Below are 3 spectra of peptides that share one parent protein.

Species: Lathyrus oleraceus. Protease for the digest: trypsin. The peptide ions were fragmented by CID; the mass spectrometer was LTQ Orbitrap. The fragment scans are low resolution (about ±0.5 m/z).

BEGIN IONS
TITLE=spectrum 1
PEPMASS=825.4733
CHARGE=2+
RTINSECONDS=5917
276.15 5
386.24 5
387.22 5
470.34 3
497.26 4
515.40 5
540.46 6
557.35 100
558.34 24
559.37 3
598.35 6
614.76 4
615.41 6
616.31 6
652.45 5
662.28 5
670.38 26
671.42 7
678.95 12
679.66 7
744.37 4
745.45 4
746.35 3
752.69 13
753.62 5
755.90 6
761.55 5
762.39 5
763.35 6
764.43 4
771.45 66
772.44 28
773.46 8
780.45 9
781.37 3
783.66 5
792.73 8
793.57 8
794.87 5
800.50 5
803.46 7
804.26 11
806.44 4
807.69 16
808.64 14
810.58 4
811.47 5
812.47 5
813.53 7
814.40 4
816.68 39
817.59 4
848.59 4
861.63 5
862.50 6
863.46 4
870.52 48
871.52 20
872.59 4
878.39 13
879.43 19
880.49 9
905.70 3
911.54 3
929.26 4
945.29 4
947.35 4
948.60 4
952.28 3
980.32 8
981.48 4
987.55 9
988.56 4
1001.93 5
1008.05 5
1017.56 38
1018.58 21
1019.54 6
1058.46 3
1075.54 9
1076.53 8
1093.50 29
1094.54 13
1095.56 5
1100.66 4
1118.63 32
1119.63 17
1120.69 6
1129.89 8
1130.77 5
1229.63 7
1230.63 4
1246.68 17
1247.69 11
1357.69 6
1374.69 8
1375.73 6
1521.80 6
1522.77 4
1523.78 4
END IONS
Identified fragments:
y5 557.35
y6 +I 670.38
y7 +T 771.45
y8 +V 870.52
y9 +F 1017.56
y10 +T 1118.63
y11 +Q 1246.68
y12 +Q 1374.69
y13 +F 1521.80
b2 +KF 276.15
b6 780.45
b7 +V 879.43
b9 +TI 1093.50
y6-H2O 652.45
y10-H2O 1100.66
y11-NH3 1229.63
y12-NH3 1357.69
y12-H2O^2 678.95
b5-NH3 616.31
b6-NH3 763.35
b7-NH3 862.50
b9-H2O 1075.54
precursor-H2O^2 816.68
y5 13C 558.34
y6 13C 671.42
y7 13C 772.44
b6 13C 781.37
b7-NH3 13C 863.46
y8 13C 871.52
b7 13C 880.49
y9 13C 1018.58
b9 13C 1094.54
y10 13C 1119.63
y11-NH3 13C 1230.63
y11 13C 1247.69
y12 13C 1375.73
y13 13C 1522.77
Possible peptides:
* KFQQTFVTIPATLR [99%]

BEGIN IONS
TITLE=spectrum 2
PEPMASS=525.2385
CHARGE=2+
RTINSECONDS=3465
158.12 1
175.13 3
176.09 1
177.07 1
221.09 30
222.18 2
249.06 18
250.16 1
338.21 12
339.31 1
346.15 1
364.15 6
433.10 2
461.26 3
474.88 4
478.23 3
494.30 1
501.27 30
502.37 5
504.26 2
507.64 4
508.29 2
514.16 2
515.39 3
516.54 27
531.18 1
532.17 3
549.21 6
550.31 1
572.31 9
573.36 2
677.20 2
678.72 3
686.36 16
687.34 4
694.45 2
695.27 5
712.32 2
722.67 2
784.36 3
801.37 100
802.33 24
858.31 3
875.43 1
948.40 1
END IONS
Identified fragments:
y1 +R 175.13
y2 +Y 338.21
y3 +Y 501.27
y4 +A 572.31
y5 +N 686.36
y6 +D 801.37
y7^2 +F 474.88
b2 +TF 249.06
b3 +D 364.15
b4 +N 478.23
b5 +A 549.21
b6 +Y 712.32
y6-NH3 784.36
b4-NH3 461.26
b5-NH3 532.17
b6-H2O 694.45
b6-NH3 695.27
b7-NH3 858.31
a2 221.09
precursor-H2O^2 516.54
y3 13C 502.37
b5 13C 550.31
y4 13C 573.36
y5 13C 687.34
y6 13C 802.33
Possible peptides:
* TFDNAYYR [99%]

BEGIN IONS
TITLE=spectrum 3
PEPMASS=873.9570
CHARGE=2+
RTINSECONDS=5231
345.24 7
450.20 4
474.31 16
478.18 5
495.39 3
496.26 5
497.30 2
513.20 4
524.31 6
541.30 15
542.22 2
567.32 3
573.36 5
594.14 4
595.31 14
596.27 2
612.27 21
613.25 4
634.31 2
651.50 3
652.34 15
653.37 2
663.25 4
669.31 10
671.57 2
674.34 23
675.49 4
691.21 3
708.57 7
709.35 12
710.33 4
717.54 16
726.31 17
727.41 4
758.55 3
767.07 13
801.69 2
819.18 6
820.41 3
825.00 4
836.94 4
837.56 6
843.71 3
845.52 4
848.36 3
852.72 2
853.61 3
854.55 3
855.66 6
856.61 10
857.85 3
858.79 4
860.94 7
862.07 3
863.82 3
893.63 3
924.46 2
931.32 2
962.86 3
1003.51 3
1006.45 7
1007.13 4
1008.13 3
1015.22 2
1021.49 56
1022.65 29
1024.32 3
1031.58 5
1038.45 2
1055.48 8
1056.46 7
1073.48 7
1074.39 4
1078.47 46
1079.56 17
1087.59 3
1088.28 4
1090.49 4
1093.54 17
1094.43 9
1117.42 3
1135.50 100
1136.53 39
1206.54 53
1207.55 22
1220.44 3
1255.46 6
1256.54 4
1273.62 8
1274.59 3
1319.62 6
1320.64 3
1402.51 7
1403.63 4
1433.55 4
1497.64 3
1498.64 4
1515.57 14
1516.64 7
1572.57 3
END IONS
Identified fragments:
y3 +LGR 345.24
y4 +E 474.31
y5 +V 573.36
y6 +T 674.34
y8 +SY 924.46
y9 +P 1021.49
y10 +G 1078.47
y11 +G 1135.50
y12 +A 1206.54
y13 +L 1319.62
y14^2 +N 717.54
y15^2 +V 767.07
b5 541.30
b6 +A 612.27
b7 +G 669.31
b8 +G 726.31
b11 +PSY 1073.48
b13 +TV 1273.62
y9-H2O 1003.51
y11-H2O 1117.42
b5-NH3 524.31
b6-NH3 595.31
b7-NH3 652.34
b8-NH3 709.35
b11-H2O 1055.48
b15-H2O 1497.64
b15-NH3 1498.64
a5 513.20
b5 13C 542.22
b6-NH3 13C 596.27
b6 13C 613.25
b7-NH3 13C 653.37
y6 13C 675.49
b8-NH3 13C 710.33
b8 13C 727.41
y9 13C 1022.65
b11 13C 1074.39
y10 13C 1079.56
y11 13C 1136.53
y12 13C 1207.55
b13 13C 1274.59
y13 13C 1320.64
Possible peptides:
* DVVNLAGGPSYTVELGR [99%]

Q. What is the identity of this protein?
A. Peroxidase (KIW84_042540, A0A9D4XB92, Pisum sativum).

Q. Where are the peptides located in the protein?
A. KFQQTFVTIPATLR (56-69), DVVNLAGGPSYTVELGR (141-157), TFDNAYYR (261-268).

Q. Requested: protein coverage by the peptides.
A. The protein has 334 residues and they cover 39 of them (12%).